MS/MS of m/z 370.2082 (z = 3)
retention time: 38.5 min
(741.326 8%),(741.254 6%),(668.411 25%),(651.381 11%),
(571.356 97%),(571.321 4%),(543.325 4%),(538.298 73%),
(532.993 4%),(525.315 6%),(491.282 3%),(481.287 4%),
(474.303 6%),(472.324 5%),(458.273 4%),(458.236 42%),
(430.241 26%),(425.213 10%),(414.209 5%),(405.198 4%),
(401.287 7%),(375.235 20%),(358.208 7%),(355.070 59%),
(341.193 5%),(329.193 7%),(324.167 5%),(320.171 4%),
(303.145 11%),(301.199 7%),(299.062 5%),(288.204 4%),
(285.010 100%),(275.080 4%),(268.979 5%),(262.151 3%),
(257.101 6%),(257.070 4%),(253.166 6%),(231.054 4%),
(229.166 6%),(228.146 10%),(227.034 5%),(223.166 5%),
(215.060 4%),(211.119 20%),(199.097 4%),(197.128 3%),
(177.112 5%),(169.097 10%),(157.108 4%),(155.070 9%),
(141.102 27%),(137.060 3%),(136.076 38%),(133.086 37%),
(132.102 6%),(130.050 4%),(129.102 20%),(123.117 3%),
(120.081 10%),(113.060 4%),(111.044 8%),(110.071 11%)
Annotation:
ion	m/z
y1	132.10
y3	375.24
y4	538.30
y5	651.38
b2	228.15
b3	329.19
b4	458.24
b5	571.32
y3-NH3	358.21
b2-NH3	211.12
a3	301.20
a4	430.24
a5	543.33
immonium Y	136.08
Putative IDs:
  ARTELYRSL - 0.99
Mods: none; Mass error: -0.8 ppm; Intensity explained: 31%; Protein: Protein AATF (AATF, Q9NY61); Position in protein: 539-547; Protein's organism: Homo sapiens; Neutral mass: 1107.603 Da

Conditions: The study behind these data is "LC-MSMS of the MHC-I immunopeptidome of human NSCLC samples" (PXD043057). The sample comes from Homo sapiens. Sample details: material: lung tumor tissue; clinical group: non-small cell lung carcinoma; extract: MHC class I immunoprecipitation (W6/32), eluted peptides. Note that the peptides were measured with no protease digestion. Instrument for these spectra: orbitrap.